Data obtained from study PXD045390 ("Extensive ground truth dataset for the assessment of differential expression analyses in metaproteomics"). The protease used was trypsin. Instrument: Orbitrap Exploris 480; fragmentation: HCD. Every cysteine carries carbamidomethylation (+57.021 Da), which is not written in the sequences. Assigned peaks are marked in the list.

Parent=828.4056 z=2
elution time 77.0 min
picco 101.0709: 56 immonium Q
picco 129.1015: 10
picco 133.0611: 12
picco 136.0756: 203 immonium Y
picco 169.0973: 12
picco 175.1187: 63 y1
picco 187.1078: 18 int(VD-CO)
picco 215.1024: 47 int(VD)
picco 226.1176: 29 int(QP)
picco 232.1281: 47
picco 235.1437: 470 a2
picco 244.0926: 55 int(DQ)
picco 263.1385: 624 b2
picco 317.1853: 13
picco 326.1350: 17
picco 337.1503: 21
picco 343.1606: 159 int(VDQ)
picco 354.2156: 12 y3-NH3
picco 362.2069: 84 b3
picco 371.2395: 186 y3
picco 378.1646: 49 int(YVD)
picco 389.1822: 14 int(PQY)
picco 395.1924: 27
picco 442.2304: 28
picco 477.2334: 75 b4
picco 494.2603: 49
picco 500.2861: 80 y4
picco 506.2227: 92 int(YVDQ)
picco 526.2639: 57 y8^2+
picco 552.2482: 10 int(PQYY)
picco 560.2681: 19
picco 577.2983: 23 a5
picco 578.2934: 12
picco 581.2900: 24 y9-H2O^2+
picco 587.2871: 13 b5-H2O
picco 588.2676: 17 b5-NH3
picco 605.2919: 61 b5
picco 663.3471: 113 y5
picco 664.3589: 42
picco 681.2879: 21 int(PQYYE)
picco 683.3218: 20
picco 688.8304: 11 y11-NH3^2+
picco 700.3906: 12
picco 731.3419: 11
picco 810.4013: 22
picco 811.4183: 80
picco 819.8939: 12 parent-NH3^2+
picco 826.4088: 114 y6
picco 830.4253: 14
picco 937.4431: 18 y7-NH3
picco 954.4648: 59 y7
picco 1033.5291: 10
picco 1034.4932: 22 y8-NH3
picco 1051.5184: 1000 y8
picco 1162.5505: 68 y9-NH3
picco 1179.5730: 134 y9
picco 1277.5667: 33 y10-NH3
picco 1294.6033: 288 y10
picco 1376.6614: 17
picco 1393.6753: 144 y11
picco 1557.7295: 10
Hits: {"VYVDQPQYYEPVR": "99%"}
Formula: C77H110N18O23; Explained intensity: 90%; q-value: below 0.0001; Neutral mass: 1654.797 Da; Order not fixed by the main ion series: V1-Y2, P11-V12